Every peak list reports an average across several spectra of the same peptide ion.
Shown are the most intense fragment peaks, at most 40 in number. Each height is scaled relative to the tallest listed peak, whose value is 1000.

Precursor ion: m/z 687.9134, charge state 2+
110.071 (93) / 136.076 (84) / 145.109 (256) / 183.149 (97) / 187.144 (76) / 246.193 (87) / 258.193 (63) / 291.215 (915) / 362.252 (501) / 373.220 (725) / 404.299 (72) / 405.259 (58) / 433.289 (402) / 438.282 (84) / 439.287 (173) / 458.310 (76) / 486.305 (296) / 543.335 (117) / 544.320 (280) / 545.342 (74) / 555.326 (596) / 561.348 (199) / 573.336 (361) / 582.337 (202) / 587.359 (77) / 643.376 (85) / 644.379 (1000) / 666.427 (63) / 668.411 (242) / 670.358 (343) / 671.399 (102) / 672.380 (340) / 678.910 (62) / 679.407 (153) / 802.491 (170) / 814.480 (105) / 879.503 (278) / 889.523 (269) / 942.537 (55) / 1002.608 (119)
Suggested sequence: [iTRAQ4plex]-LDLSIQQAAK[iTRAQ4plex]
ID confidence: 0.99
Alternative assignments: n/a
Mods: an iTRAQ 4-plex tag on the N-terminus and an iTRAQ 4-plex tag on K10
Theoretical neutral mass: 1373.8122 Da
Order not shown by the fragments: I5-Q6
Peak assignments: 145.11: tag ion, 258.19: b(1), 291.22: y(1), 362.25: y(2), 373.22: b(2), 433.29: y(3), 458.31: a(3), 486.31: b(3), 543.34: y(4)-H2O, 544.32: y(4)-NH3, 545.34: a(4), 555.33: b(4)-H2O, 561.35: y(4), 573.34: b(4), 668.41: b(5)-H2O, 672.38: y(5)-NH3, 678.91: parent-H2O^2, 679.41: parent-NH3^2, 802.49: y(6), 814.48: b(6), 889.52: y(7), 942.54: b(7), 1002.61: y(8)

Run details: The sample derives from Plasmodium falciparum. Note that fragmentation was by HCD.